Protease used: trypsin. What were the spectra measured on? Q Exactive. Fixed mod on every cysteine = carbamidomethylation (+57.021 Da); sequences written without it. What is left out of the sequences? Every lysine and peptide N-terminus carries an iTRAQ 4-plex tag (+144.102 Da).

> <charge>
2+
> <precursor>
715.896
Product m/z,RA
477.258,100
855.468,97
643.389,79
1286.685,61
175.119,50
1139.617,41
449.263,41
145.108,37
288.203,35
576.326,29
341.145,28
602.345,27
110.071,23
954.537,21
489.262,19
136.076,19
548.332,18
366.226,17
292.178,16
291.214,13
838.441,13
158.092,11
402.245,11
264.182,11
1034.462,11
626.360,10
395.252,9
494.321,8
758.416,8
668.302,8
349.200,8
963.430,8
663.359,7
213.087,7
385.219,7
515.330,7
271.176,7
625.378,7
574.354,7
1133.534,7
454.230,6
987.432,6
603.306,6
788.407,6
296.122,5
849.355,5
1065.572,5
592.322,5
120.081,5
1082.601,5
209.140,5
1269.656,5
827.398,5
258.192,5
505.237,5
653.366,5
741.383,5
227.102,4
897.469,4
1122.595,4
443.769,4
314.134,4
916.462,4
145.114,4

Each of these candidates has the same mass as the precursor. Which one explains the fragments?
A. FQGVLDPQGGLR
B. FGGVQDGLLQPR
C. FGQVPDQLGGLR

Chosen: C (FGQVPDQLGGLR). A count of matched b and y ions gives 9 for A, 5 for B and 16 for C.

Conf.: 0.99
Fragment annotation:
m/z 120.081: Imm-F
m/z 145.108: tag ion
m/z 158.092: y1-NH3
m/z 175.119: y1
m/z 213.087: int. PD
m/z 264.182: a1
m/z 271.176: y2-NH3
m/z 288.203: y2
m/z 292.178: b1
m/z 341.145: int. PDQ
m/z 349.200: b2
m/z 385.219: y4-NH3
m/z 402.245: y4
m/z 449.263: a3
m/z 454.230: int. PDQL
m/z 477.258: b3
m/z 515.330: y5
m/z 548.332: a4
m/z 576.326: b4
m/z 626.360: y6-NH3
m/z 643.389: y6
m/z 741.383: y7-NH3
m/z 758.416: y7
m/z 788.407: b6
m/z 838.441: y8-NH3
m/z 855.468: y8
m/z 916.462: b7
m/z 954.537: y9
m/z 1065.572: y10-NH3
m/z 1082.601: y10
m/z 1122.595: y11-NH3
m/z 1139.617: y11